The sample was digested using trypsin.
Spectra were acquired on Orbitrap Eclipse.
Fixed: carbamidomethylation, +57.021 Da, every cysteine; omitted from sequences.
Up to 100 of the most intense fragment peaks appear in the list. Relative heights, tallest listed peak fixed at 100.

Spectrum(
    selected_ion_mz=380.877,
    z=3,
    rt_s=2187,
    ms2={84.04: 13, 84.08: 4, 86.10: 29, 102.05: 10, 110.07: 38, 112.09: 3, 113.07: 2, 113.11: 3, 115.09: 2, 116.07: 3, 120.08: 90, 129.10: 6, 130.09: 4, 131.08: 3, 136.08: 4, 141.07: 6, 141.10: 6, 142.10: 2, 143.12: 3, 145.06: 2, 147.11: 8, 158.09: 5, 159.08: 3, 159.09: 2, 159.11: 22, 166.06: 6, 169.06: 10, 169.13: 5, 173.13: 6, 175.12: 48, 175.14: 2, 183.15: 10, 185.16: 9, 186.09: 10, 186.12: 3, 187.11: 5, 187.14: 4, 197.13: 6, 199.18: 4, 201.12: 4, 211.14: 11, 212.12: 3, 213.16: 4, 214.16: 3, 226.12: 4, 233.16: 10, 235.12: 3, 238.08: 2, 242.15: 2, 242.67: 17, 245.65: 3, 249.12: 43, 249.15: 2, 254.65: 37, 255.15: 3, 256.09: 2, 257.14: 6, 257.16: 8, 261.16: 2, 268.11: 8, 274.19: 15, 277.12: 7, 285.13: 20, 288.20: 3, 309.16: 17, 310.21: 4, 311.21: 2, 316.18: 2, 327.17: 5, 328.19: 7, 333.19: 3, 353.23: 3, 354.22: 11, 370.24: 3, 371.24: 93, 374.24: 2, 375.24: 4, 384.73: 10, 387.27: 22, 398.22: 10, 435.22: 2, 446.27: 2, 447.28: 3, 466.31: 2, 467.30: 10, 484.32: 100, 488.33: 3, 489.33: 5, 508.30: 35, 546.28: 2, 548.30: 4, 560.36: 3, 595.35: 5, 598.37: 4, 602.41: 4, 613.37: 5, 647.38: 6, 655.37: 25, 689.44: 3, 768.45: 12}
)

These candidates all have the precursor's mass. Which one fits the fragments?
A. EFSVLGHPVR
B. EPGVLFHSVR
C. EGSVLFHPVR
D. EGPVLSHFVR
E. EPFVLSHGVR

C fits best. Counting the matched b and y ions gives 7 for A, 2 for B, 10 for C, 2 for D and 2 for E.

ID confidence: 0.99
Explained peaks: 175.12 [y1]; 274.19 [y2]; 371.24 [y3]; 186.12 [y3 2+]; 508.30 [y4]; 254.65 [y4 2+]; 655.37 [y5]; 328.19 [y5 2+]; 768.45 [y6]; 384.73 [y6 2+]; 158.09 [y1-NH3]; 257.16 [y2-NH3]; 353.23 [y3-H2O]; 354.22 [y3-NH3]; 169.06 [b2-H2O]; 256.09 [b3-H2O]; 102.05 [a1]; 159.08 [a2]; 145.06 [int GS]; 159.11 [int SV-CO]; 169.13 [int PV-CO]; 185.16 [int VL-CO]; 187.11 [int SV]; 197.13 [int PV]; 213.16 [int VL]; 233.16 [int LF-CO]; 235.12 [int HP]; 257.14 [int FH-CO]; 261.16 [int LF]; 285.13 [int FH]; 398.22 [int LFH]; 84.04 [imm. E-H2O]; 86.10 [imm. L/I]; 110.07 [imm. H]; 112.09 [imm. R-NH3]; 120.08 [imm. F]